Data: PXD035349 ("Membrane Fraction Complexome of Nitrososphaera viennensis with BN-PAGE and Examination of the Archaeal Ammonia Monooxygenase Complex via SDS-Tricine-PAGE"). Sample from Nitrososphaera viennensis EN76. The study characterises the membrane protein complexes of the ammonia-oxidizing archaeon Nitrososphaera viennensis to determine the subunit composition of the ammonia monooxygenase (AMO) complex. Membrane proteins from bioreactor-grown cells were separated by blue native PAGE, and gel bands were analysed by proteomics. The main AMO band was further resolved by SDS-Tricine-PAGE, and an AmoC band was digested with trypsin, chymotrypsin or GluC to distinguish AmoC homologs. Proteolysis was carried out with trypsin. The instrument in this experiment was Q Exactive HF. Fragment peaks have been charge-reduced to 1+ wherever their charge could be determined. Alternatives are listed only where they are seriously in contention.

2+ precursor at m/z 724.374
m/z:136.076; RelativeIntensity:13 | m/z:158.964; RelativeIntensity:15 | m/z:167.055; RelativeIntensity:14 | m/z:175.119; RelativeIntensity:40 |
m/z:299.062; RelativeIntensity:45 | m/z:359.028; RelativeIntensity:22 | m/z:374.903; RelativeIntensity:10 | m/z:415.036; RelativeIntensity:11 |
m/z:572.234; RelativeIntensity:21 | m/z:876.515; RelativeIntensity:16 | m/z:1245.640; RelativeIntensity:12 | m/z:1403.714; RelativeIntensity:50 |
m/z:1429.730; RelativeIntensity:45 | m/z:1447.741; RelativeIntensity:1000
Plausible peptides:
1. ITYGDVSTSITLR plus a sodium ion in place of a proton (+21.982 Da), site not determined [low, 40%]
Observed mass: 1446.733 Da
Fragment ions:
- y1, 175.119
- y8, 876.515
- b5, 572.234
- p, 1447.741
- Y immonium, 136.076